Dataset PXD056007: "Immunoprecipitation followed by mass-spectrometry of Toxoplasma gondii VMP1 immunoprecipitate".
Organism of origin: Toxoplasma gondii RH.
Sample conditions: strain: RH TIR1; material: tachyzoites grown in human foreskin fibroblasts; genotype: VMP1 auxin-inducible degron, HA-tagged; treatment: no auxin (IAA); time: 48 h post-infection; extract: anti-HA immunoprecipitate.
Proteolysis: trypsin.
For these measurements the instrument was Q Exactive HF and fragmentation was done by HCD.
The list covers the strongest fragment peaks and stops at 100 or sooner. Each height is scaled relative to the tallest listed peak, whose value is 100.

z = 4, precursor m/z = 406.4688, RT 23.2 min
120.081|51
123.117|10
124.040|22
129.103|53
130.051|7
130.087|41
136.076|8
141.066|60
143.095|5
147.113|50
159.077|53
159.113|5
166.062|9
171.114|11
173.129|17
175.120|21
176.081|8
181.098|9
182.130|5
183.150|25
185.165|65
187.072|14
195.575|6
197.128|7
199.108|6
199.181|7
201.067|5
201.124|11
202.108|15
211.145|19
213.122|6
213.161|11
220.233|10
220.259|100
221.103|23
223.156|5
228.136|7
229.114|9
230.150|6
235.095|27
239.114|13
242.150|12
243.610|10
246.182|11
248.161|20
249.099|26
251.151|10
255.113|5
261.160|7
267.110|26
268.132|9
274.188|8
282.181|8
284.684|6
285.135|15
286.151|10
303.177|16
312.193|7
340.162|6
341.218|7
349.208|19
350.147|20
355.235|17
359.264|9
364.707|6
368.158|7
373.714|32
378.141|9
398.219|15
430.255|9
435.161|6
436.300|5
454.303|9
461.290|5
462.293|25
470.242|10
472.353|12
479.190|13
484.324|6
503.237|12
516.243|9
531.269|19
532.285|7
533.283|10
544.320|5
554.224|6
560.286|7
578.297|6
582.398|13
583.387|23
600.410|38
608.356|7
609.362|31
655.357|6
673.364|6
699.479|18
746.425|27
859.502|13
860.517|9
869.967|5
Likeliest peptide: GEEHTPIIHFLTTK, probability 0.99
PTMs: none; Bond coverage: 9 of 13; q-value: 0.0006
Assignments: 120.081: imm. F | 129.103: y(1)-H2O | 130.087: y(1)-NH3 | 147.113: y(1) | 159.077: a(2) | 187.072: b(2) | 230.150: y(2)-H2O | 248.161: y(2) | 312.193: internal TPI | 349.208: y(3) | 350.147: internal EHT-H2O | 364.707: y(6)-H2O^2 | 368.158: internal EHT | 373.714: y(6)^2 | 398.219: internal IHF | 430.255: y(7)^2 | 435.161: b(4)-H2O | 461.290: internal PIIH | 462.293: y(4) | 554.224: b(5) | 608.356: internal PIIHF | 609.362: y(5) | 746.425: y(6) | 859.502: y(7)